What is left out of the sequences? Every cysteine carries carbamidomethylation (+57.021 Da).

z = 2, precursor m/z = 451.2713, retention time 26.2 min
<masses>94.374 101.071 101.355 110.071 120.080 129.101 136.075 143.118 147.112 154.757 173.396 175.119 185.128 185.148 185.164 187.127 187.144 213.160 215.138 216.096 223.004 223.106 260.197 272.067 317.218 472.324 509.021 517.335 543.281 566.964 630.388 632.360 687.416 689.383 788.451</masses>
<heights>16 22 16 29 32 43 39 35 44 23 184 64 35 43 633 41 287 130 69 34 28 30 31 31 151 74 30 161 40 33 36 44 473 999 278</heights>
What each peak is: {"129.101": "y1-H2O+", "147.112": "y1+", "185.164": "a2+", "213.160": "b2+", "260.197": "y2+", "317.218": "y3+", "517.335": "y5+", "632.360": "y6+", "689.383": "y7+", "788.451": "y8+"}
Rank 1: LVGDSIGLK
Confidence: 0.99
Close rivals: n/a
Formula: C40H72N10O13
Mass error: +0.0 ppm
Intensity explained: 59%
Backbone bonds with an ion: 7 of 8
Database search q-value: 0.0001
Neutral mass: 900.528 Da
Residues whose order the peaks leave open: S5-I6

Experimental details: Sample source (organism): Ferrimicrobium acidiphilum DSM 19497. Recorded for this sample: run type: fraction series; strain: DSM 19497; material: cells; fraction: basic reverse phase fraction 10. Protein cleavage by trypsin. The spectra come from Orbitrap Fusion, and fragmentation was by HCD.